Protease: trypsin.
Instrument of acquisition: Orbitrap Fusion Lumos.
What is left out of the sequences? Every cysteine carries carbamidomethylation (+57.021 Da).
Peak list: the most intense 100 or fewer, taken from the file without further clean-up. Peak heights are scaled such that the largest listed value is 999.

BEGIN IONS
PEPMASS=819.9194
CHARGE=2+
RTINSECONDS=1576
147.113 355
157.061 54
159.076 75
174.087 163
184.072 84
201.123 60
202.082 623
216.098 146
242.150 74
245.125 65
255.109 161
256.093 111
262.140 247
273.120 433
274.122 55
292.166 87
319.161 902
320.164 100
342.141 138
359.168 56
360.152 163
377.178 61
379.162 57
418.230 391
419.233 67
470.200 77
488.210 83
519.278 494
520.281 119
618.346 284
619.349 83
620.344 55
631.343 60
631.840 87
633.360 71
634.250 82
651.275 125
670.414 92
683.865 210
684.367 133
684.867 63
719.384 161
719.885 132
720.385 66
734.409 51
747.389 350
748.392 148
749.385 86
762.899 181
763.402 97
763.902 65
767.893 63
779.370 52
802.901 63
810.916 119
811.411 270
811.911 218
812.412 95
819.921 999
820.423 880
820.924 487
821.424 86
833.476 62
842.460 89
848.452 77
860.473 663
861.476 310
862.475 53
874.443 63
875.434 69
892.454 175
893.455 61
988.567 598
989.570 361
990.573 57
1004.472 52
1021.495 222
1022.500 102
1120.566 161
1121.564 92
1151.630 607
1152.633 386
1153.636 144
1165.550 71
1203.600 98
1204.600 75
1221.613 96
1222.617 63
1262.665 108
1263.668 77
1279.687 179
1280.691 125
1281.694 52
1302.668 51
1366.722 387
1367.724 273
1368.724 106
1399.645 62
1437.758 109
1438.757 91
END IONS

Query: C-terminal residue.
Residue: lysine (K).

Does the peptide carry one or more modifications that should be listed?
Nope.

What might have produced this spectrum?
NSASQYKLEVTVGDK
Probability correct: 99%
Other contenders: -

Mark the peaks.
* 147.113 = y1
* 159.076 = int SA
* 174.087 = a2
* 184.072 = b2-18
* 201.123 = int VT
* 202.082 = b2
* 216.098 = int SQ
* 245.125 = a3
* 255.109 = b3-18
* 256.093 = b3-17
* 262.140 = y2
* 273.120 = b3
* 274.122 = b3+i
* 292.166 = int YK
* 319.161 = y3
* 320.164 = y3+i
* 342.141 = b4-18
* 360.152 = b4
* 379.162 = int SQY
* 418.230 = y4
* 419.233 = y4+i
* 470.200 = b5-18
* 488.210 = b5
* 519.278 = y5
* 520.281 = y5+i
* 618.346 = y6
* 619.349 = y6+i
* 631.343 = y11-18^2
* 631.840 = y11-17^2
* 634.250 = b6-17
* 651.275 = b6
* 683.865 = y12^2
* 684.367 = y12^2+i
* 684.867 = y12^2+2i
* 719.384 = y13^2
* 719.885 = y13^2+i
* 720.385 = y13^2+2i
* 747.389 = y7
* 748.392 = y7+i
* 762.899 = y14^2
* 763.402 = y14^2+i
* 763.902 = y14^2+2i
* 779.370 = b7
* 810.916 = p-18^2
* 811.411 = p-17^2
* 811.911 = p-17^2+i
* 812.412 = p-17^2+2i
* 819.921 = p^2
* 820.423 = p^2+i
* 820.924 = p^2+2i
* 821.424 = p^2+3i
* 842.460 = y8-18
* 860.473 = y8
* 861.476 = y8+i
* 862.475 = y8+2i
* 874.443 = b8-18
* 875.434 = b8-17
* 892.454 = b8
* 893.455 = b8+i
* 988.567 = y9
* 989.570 = y9+i
* 990.573 = y9+2i
* 1004.472 = b9-17
* 1021.495 = b9
* 1022.500 = b9+i
* 1120.566 = b10
* 1121.564 = b10+i
* 1151.630 = y10
* 1152.633 = y10+i
* 1153.636 = y10+2i
* 1203.600 = b11-18
* 1204.600 = b11-18+i
* 1221.613 = b11
* 1222.617 = b11+i
* 1262.665 = y11-17
* 1263.668 = y11-17+i
* 1279.687 = y11
* 1280.691 = y11+i
* 1281.694 = y11+2i
* 1302.668 = b12-18
* 1366.722 = y12
* 1367.724 = y12+i
* 1368.724 = y12+2i
* 1437.758 = y13
* 1438.757 = y13+i